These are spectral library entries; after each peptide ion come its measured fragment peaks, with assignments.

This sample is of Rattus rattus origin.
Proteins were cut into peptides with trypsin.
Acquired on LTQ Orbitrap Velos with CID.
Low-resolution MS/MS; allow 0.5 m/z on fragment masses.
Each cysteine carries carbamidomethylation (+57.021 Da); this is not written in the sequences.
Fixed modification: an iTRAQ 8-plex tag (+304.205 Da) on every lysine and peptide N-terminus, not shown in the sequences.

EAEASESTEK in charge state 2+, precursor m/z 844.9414
(433.56 4.5)
(434.32 36.4) (b1)
(451.42 25.6) (y1)
(505.26 18.3) (b2)
(506.35 4.9) (b2 isotope)
(606.41 6.0) (a3)
(607.34 4.5)
(633.74 7.9)
(634.39 38.6) (b3)
(635.42 7.2) (b3 isotope)
(681.48 8.5) (y3)
(682.48 6.4)
(705.45 31.2) (b4)
(706.44 7.6) (b4 isotope)
(728.55 9.3)
(763.24 4.7)
(768.50 23.0) (y4)
(769.57 4.5) (y4 isotope)
(772.56 7.5)
(773.63 4.8)
(774.56 8.6)
(792.48 13.3) (b5)
(801.01 4.5)
(805.97 4.8)
(813.01 5.3)
(903.58 12.4) (b6-H2O)
(904.52 6.4)
(921.51 34.5) (b6)
(922.59 5.9) (b6 isotope)
(984.59 26.3) (y6)
(985.64 6.3) (y6 isotope)
(990.55 4.6) (b7-H2O)
(1008.63 9.4) (b7)
(1055.62 29.7) (y7)
(1056.63 10.1) (y7 isotope)
(1091.76 9.0)
(1166.61 8.3) (y8-H2O)
(1184.63 16.6) (y8)
(1185.72 5.6) (y8 isotope)
(1220.64 13.3) (b9-H2O)
(1237.65 5.7) (y9-H2O)
(1238.55 19.3) (b9)
(1239.66 11.6) (b9 isotope)
(1254.99 5.5)
(1255.67 36.4) (y9)
(1256.60 22.9) (y9 isotope)
(1257.62 4.5)
(1366.67 14.7)
(1367.76 7.0)
(1383.67 5.3)
(1384.67 100.0)
(1385.69 40.0)
(1466.77 6.0)
(1468.74 15.6)
(1469.75 9.6)
(1470.70 28.8)
(1471.67 17.7)
(1527.66 4.5)
(1540.90 5.7)
(1542.84 8.5)
(1543.76 5.2)
(1544.75 12.2)
(1545.75 6.4)
(1546.81 6.8)
How sure: confident, 99%

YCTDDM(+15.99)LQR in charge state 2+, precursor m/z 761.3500
(268.30 7.2)
(281.25 7.1)
(285.98 7.2)
(305.28 12.4)
(329.28 9.9)
(373.34 34.2)
(382.35 7.6)
(383.94 9.7)
(388.28 9.4)
(401.58 7.6)
(404.37 9.7)
(415.30 10.5)
(418.53 9.6)
(436.35 13.1)
(440.38 15.2) (a1)
(468.38 41.2) (b1)
(481.41 13.5)
(499.38 16.3)
(513.20 7.5)
(543.31 11.6)
(544.26 9.3)
(545.21 11.1)
(563.43 31.7) (y4)
(564.53 8.1) (y4 isotope)
(606.81 10.6)
(614.50 49.6)
(645.36 7.7)
(678.49 28.3) (y5)
(679.44 9.8) (y5 isotope)
(688.93 9.7)
(689.58 11.1)
(708.15 10.9)
(715.71 8.0)
(720.79 13.5)
(723.48 17.5)
(725.30 14.3)
(729.21 100.0)
(778.36 7.9)
(797.56 9.7)
(843.56 14.1)
(844.58 51.3) (b4)
(845.63 26.0) (b4 isotope)
(876.63 10.2)
(959.57 56.0) (b5)
(960.60 21.7) (b5 isotope)
(962.50 7.7)
(990.51 16.6)
(991.53 21.7)
(992.82 20.5)
(1054.67 19.0) (y8)
(1086.55 8.2)
(1153.73 16.2)
(1154.69 13.9)
(1198.78 8.0)
(1216.84 19.8)
(1217.78 14.6)
(1218.68 25.2)
(1219.69 9.0)
(1233.73 7.3)
(1274.88 16.3)
(1283.80 10.3)
(1286.69 8.8)
(1287.76 8.5)
(1309.92 8.7)
How sure: fairly confident, 95%

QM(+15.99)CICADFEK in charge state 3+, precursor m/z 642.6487
(201.22 4.4)
(219.24 6.4)
(235.15 3.1)
(277.23 5.8)
(299.32 3.3)
(305.41 4.8)
(325.36 3.3)
(347.20 17.5)
(364.33 5.1) (y3 2+)
(370.74 4.1)
(381.84 10.5)
(392.27 5.1)
(413.23 5.4)
(427.39 13.2) (b4 2+)
(433.36 24.5) (b1)
(435.70 4.9)
(450.41 3.2)
(451.39 87.5) (y1)
(452.43 9.5) (y1 isotope)
(461.85 9.1)
(493.52 3.0)
(497.36 9.9)
(507.32 19.3) (b5 2+)
(537.38 11.9) (y6 2+)
(542.82 6.1) (b6 2+)
(562.37 12.4) (b2-H2O or y2-H2O)
(579.37 5.8)
(580.37 100.0) (y2 or b2)
(581.38 13.3)
(600.41 41.2) (b7 2+)
(619.41 3.8)
(649.42 6.7)
(659.84 4.0)
(673.96 18.7) (b8 2+ or y8 2+)
(727.51 32.7) (y3)
(728.52 6.7) (y3 isotope)
(729.49 3.6)
(738.26 12.5) (b9 2+ or y9-H2O 2+)
(738.98 11.8)
(740.34 13.3) (b3)
(741.40 3.8) (b3 isotope)
(747.53 5.9) (y9 2+)
(767.32 7.1)
(811.44 10.2)
(812.09 10.3)
(824.57 3.9) (y4-H2O)
(842.55 27.9) (y4)
(843.58 7.6) (y4 isotope)
(852.62 6.2)
(853.52 59.4) (b4)
(854.62 29.4) (b4 isotope)
(895.43 8.3)
(903.66 3.1)
(913.56 12.2) (y5)
(914.51 3.6) (y5 isotope)
(1013.48 12.6) (b5)
(1014.49 4.6) (b5 isotope)
(1055.49 2.8)
(1073.56 11.6) (y6)
(1074.58 4.5) (y6 isotope)
(1084.40 10.8)
(1085.41 4.4)
(1199.51 20.8) (b7)
(1200.58 6.7) (b7 isotope)
How sure: confident, 99%

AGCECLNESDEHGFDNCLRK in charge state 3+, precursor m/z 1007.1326
(376.33 12.3) (b1)
(451.31 14.6) (y1)
(497.85 14.1) (y5 2+)
(722.41 11.1) (b4)
(726.10 18.1) (y9 2+)
(747.61 8.3)
(781.40 10.8) (y10-H2O 2+)
(782.16 6.8)
(790.70 17.9) (y10 2+)
(791.57 6.5)
(812.49 7.5)
(813.55 11.9)
(854.25 8.9) (b12 2+ or a5)
(877.49 9.1)
(882.49 22.7)
(891.62 9.5) (y12 2+)
(924.52 23.2)
(925.49 14.1)
(934.75 7.0)
(936.71 9.3)
(941.56 17.4)
(942.55 100.0)
(943.53 41.0)
(958.33 14.1)
(974.86 7.5)
(976.96 10.3)
(977.66 13.3)
(978.58 11.7)
(979.61 8.3)
(1013.15 7.1) (y14 2+)
(1109.59 17.8) (y6)
(1110.53 12.2) (y6 isotope)
(1150.00 10.3) (y16 2+)
(1196.80 6.5)
(1238.53 13.4) (b8)
(1239.64 7.4)
(1256.71 7.4) (y7)
(1257.69 9.0)
(1285.38 12.0) (b19 2+ or y18-H2O 2+)
(1294.24 10.1) (y18 2+)
(1313.55 24.5) (y8)
(1314.63 17.5) (y8 isotope)
(1322.80 19.4) (y19 2+)
(1323.55 17.8)
(1341.36 6.8)
(1348.96 8.4)
(1349.77 23.4)
(1350.62 7.1)
(1358.29 67.1)
(1359.22 36.7)
(1400.26 10.5)
(1401.39 15.1)
(1402.30 9.5)
(1428.29 9.2)
(1429.35 8.8)
(1430.30 13.7)
(1431.47 8.6)
(1437.44 9.0)
(1438.48 6.8)
(1440.55 36.8) (b10)
(1441.60 16.1) (b10 isotope)
(1442.58 9.6)
(1569.54 16.6) (b11)
(1570.55 7.7) (b11 isotope)
How sure: confident, 99%

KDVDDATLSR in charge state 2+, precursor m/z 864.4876
(503.41 4.8)
(529.36 12.2) (y5-H2O)
(530.37 4.2)
(533.37 4.0)
(547.33 100.0) (y5)
(548.36 15.7) (y5 isotope)
(591.46 6.7)
(627.41 7.3)
(632.44 6.7)
(634.43 10.3)
(644.33 6.7) (y6-H2O)
(662.42 71.5) (y6)
(663.44 10.9) (y6 isotope)
(668.52 3.9)
(703.85 12.6)
(711.56 4.2)
(712.49 4.0)
(736.57 5.5)
(737.65 36.9) (b1)
(738.57 5.0) (b1 isotope)
(746.70 4.3)
(753.67 9.1)
(754.70 22.7)
(755.45 29.0)
(756.13 8.7)
(777.46 11.8) (y7)
(784.62 5.6)
(793.42 4.0)
(810.95 20.6)
(811.58 4.4)
(814.18 3.8)
(815.61 4.3)
(834.24 8.5)
(876.57 44.8) (y8)
(877.56 15.6) (y8 isotope)
(950.68 3.7)
(951.72 3.9) (b3)
(963.61 6.4)
(973.56 5.2) (y9-H2O)
(974.58 7.1) (y9-NH3)
(991.52 41.0) (y9)
(992.58 17.4) (y9 isotope)
(1065.62 5.4)
(1066.71 48.1) (b4)
(1067.73 16.8) (b4 isotope)
(1180.58 8.6)
(1181.70 58.6) (b5)
(1182.67 23.5) (b5 isotope)
(1185.74 4.2)
(1205.60 7.9)
(1405.79 5.1)
(1406.93 6.3)
(1422.77 6.8)
(1423.79 58.5)
(1424.75 32.5)
(1492.88 5.0)
(1505.84 7.4)
(1507.82 5.5)
(1509.86 15.3)
(1510.90 10.0)
(1535.79 4.5)
(1564.18 5.6)
(1566.92 4.5)
(1583.02 4.2)
How sure: confident, 99%